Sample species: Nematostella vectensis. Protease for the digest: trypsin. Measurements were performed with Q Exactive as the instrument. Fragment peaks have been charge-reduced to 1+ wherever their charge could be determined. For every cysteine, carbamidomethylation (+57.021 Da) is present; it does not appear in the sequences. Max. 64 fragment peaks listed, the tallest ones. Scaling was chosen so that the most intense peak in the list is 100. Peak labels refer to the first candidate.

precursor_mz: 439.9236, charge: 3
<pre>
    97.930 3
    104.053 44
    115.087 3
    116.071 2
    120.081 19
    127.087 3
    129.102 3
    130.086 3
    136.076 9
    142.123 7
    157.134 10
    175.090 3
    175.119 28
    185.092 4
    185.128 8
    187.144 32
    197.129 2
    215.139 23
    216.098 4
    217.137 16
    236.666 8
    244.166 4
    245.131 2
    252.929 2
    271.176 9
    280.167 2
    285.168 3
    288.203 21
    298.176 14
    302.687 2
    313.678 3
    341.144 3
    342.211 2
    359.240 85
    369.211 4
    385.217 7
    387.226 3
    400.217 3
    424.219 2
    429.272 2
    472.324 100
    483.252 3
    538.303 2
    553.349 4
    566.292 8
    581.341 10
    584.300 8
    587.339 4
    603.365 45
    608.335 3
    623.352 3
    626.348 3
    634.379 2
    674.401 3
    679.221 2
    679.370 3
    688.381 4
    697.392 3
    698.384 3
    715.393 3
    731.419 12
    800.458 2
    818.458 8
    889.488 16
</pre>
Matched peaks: 175.119: y(1) +R; 288.203: y(2) +L; 359.240: y(3) +A; 472.324: y(4) +I; 236.666: y(4) 2+; 603.365: y(5) +M; 674.401: y(6) +A; 731.419: y(7) +G; 818.458: y(8) +S; 889.488: y(9) +A; 215.139: b(2) +IT; 429.272: b(4) +TL; 587.339: b(6) +AS; 715.393: b(8) +GA; 271.176: y(2)-NH3; 342.211: y(3)-NH3; 197.129: b(2)-H2O; 298.176: b(3)-H2O; 626.348: b(7)-H2O; 697.392: b(8)-H2O; 187.144: a(2); 157.134: int. LA-CO; 185.128: int. LA; 216.098: int. ASG; 217.137: int. MI-CO; 245.131: int. MI; 387.226: int. TTLA; 104.053: Imm-M
Ranked matches: {"ITTLASGAMIALR": "confident, 99%"}
Modifications: none | Elemental formula: C57H104N16O17S | Precursor error: +0.3 ppm | Intensity explained: 77% | Order not shown by the fragments: I1-T2, T3-L4